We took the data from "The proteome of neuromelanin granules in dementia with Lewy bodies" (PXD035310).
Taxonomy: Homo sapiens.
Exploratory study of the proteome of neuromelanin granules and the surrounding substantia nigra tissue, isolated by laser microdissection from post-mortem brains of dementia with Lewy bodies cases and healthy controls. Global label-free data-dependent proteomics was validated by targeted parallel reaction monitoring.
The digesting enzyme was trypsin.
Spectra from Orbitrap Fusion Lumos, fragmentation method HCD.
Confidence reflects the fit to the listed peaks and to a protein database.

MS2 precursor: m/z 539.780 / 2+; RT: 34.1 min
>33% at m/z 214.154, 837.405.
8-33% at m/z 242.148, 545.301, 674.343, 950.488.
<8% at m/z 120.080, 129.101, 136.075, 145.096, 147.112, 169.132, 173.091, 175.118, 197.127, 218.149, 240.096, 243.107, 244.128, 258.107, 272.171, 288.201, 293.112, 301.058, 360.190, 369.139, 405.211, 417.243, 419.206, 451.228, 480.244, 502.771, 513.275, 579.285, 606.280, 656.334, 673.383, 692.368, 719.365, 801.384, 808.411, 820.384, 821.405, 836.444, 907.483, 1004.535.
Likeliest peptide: QLKEEFER
Posterior probability: 80%
Could also be: another sequence or form (prob. 20%)
Measured neutral mass: 1077.545 Da
Peak labels: y6 at 837.405, a2 at 214.154, b2 at 242.148, y7 at 950.488, y1 at 175.118, y6 2+ at 419.206, y6-NH3 at 820.384, y3 at 451.228, imm. F at 120.080
Probable second peptide in the scan: TAAYVNAIEK/2 at m/z 540.29, with y1 at 147.112, b2 at 173.091, b3 at 244.128, y6 at 673.383, y7 at 836.444, y8 at 907.483